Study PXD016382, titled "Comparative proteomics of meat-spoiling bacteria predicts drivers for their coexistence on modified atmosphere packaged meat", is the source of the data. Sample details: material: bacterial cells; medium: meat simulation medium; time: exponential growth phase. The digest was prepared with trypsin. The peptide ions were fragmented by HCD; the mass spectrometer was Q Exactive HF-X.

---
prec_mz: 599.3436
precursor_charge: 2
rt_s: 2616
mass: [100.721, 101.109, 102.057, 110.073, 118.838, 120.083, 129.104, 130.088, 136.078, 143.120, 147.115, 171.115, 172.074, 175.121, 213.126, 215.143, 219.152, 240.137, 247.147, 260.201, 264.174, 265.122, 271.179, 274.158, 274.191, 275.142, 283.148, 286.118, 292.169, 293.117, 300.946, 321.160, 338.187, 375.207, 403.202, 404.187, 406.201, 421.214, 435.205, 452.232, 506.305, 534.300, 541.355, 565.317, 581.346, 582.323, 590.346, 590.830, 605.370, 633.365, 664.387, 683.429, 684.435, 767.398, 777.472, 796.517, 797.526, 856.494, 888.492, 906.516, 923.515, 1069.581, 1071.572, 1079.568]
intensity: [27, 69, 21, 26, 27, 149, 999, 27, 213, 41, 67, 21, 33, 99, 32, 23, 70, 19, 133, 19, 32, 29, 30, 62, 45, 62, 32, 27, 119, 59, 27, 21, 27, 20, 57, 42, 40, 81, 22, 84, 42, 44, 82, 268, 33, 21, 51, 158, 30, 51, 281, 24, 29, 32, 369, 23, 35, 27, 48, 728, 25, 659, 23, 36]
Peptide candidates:
1) KYELVLNYR (99%)
Calculated mass: 1196.6554 Da
Share of listed intensity explained: 61%
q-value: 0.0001
Protein: YutD family protein (RAK27_00070, A0AAW9JXW3)
Position in protein: 55-63
Measured neutral mass: 1196.673 Da
Residues the ladder does not order: none
Fragment matches: [(906.516, "y7"), (1069.581, "y8"), (777.472, "y6"), (664.387, "y5"), (565.317, "y4"), (136.078, "immonium Y"), (590.830, "precursor-NH3^2+"), (292.169, "b2"), (175.121, "y1"), (452.232, "y3"), (421.214, "b3"), (101.109, "a1"), (275.142, "b2-NH3"), (274.158, "b2-H2O"), (293.117, "int(YE)"), (403.202, "b3-H2O"), (633.365, "b5"), (534.300, "b4"), (506.305, "a4"), (404.187, "b3-NH3"), (406.201, "int(YEL)"), (264.174, "a2"), (605.370, "a5"), (265.122, "int(YE-CO)"), (338.187, "y2"), (435.205, "y3-NH3"), (102.057, "immonium E"), (321.160, "y2-NH3")]